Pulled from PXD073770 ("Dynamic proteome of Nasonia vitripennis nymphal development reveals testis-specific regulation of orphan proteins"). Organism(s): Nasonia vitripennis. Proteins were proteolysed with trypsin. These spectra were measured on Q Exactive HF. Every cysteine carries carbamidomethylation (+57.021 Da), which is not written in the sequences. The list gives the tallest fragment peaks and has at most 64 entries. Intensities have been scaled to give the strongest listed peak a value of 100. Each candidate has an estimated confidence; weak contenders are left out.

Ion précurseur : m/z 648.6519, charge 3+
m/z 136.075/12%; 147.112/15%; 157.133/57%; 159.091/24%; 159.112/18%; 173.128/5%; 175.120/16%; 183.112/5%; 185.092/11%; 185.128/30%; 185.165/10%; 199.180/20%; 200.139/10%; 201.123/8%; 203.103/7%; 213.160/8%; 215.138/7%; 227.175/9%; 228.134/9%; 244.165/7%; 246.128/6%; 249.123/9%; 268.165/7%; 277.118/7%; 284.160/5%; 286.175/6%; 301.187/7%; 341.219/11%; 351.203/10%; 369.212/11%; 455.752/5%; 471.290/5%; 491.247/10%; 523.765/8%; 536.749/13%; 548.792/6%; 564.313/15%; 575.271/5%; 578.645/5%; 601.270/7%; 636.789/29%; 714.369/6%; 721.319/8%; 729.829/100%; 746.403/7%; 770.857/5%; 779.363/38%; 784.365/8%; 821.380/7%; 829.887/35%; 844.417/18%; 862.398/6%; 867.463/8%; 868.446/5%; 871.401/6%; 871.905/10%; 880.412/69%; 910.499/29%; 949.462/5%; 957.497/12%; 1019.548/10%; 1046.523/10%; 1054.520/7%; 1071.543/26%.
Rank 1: ALTTVWAEHLSEDCRR, probability 99%
PTMs: only the fixed ones; Chemical formula: C82H130N26O27S; Calculated mass: 1942.9319 Da; Precursor mass error: +1.0 ppm; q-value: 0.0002; Protein match: 60S ribosomal protein L3 (A0A7M7HF12); Protein's organism: Nasonia vitripennis
Annotated peaks: 175.120 (y1) | 491.247 (y3) | 246.128 (y3 2+) | 536.749 (y8 2+) | 601.270 (y9 2+) | 636.789 (y10 2+) | 729.829 (y11 2+) | 779.363 (y12 2+) | 829.887 (y13 2+) | 880.412 (y14 2+) | 185.128 (b2) | 286.175 (b3) | 721.319 (y11-NH3 2+) | 770.857 (y12-NH3 2+) | 821.380 (y13-NH3 2+) | 871.401 (y14-H2O 2+) | 871.905 (y14-NH3 2+) | 268.165 (b3-H2O) | 369.212 (b4-H2O) | 157.133 (a2) | 173.128 (TV-CO internal) | 183.112 (TV-H2O internal) | 185.092 (TT-H2O internal) | 201.123 (TV internal) | 203.103 (TT internal) | 215.138 (LT internal) | 159.091 (immonium W)